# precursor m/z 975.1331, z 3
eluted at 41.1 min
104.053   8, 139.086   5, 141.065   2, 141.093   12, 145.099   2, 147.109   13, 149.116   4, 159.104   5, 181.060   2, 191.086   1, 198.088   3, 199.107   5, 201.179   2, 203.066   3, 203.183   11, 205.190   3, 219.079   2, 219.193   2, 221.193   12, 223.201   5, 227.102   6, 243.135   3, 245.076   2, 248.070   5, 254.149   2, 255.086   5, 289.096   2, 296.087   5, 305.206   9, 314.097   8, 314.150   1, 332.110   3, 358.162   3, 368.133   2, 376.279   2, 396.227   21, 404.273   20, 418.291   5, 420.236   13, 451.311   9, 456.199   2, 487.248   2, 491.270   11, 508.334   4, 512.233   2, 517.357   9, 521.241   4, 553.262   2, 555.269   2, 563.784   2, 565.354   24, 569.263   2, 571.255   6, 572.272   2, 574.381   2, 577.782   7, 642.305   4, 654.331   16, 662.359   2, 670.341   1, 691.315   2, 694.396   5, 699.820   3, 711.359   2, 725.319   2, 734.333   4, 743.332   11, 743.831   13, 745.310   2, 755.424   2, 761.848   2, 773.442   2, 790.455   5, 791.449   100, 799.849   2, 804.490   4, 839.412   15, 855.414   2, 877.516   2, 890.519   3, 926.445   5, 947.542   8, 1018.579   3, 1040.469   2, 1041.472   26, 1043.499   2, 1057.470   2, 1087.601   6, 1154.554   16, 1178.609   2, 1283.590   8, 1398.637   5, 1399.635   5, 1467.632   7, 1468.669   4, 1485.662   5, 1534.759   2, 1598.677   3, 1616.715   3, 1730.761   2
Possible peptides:
#1 (+304.21)-DAYGQSDIEDSM(+15.99)IC(+57.02)AGVPEGGK(+304.21) 99%
Mods: an iTRAQ 8-plex tag on the N-terminus, oxidation on M12, carbamidomethylation on C14 and an iTRAQ 8-plex tag on K22
Error: -2.1 ppm
Bonds covered: 20 of 21
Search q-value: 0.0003
Observed mass: 2922.377 Da
Fragment matches: 104.053 (immonium M) | 199.107 (internal-PE-CO) | 203.066 (internal-SD) | 227.102 (internal-PE) | 245.076 (internal-ED) | 254.149 (internal-GVP) | 289.096 (internal-C(+57.02)AG) | 396.227 (y5++) | 420.236 (b1+) | 451.311 (y1+) | 491.270 (b2+) | 508.334 (y2+) | 565.354 (y3+) | 654.331 (b3+) | 694.396 (y4+) | 711.359 (b4+) | 773.442 (y5-H2O+) | 791.449 (y5+) | 839.412 (b5+) | 890.519 (y6+) | 926.445 (b6+) | 947.542 (y7+) | 1018.579 (y8+) | 1041.472 (b7+) | 1154.554 (b8+) | 1178.609 (y9+) | 1283.590 (b9+) | 1398.637 (b10+) | 1399.635 (b10+ M+1) | 1467.632 (b11-H2O+) | 1485.662 (b11+)

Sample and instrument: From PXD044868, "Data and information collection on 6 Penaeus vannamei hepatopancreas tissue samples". The sample is from Penaeus vannamei. Sample conditions: material: hepatopancreas; treatment: white spot syndrome virus infection; time: 12 h post infection. Enzymatic digestion was performed using trypsin. The spectra were recorded on Q Exactive HF.